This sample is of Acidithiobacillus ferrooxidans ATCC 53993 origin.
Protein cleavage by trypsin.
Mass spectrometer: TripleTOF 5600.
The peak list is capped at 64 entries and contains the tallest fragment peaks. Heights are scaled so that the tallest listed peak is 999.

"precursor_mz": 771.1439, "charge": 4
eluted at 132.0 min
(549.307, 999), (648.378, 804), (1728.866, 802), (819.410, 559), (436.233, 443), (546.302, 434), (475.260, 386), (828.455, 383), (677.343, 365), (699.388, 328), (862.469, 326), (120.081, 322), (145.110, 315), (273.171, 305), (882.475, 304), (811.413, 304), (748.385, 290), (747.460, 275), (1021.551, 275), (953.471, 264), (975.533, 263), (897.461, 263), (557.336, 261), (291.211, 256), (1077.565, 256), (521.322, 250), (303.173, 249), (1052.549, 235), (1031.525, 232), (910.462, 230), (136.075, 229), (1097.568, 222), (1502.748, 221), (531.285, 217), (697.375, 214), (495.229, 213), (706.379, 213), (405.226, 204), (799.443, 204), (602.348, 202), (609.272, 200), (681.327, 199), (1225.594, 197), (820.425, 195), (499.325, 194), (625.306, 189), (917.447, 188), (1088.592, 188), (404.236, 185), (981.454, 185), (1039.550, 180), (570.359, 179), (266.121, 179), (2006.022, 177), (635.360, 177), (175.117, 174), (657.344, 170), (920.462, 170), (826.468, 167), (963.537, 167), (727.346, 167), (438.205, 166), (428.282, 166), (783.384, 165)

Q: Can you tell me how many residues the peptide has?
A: It contains 27 residues.

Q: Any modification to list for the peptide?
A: Yes. To be listed: an iTRAQ 4-plex tag on the N-terminus.

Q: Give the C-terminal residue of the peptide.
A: Arginine, R.

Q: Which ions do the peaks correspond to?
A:
175.117,y1 +R
475.260,y4 +AQT
546.302,y5 +A
677.343,y6 +M
748.385,y7 +A
819.410,y8 +A
1088.592,y11 +GLV
1502.748,y14 +ERE
1728.866,y16 +PE
1031.525,y19^2 +GFE
273.171,b1 +[+144.1021]-Q
436.233,b2 +Y
549.307,b3 +L
648.378,b4 +V
747.460,b5 +V
862.469,b6 +D
963.537,b7 +T
1077.565,b9 +GG
920.462,y17-H2O^2
521.322,a3
120.081,immonium F
136.075,immonium Y
145.110,cleaved tag

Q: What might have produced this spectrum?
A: [+144.1021]-QYLVVDTGGFEPEEREGLVAAMAAQTR [secure, 99%]

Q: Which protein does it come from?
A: GTPase Der (der, B5EJF7), residues 51 to 77.

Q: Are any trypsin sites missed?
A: No cut occurred after R15, so the count is 1.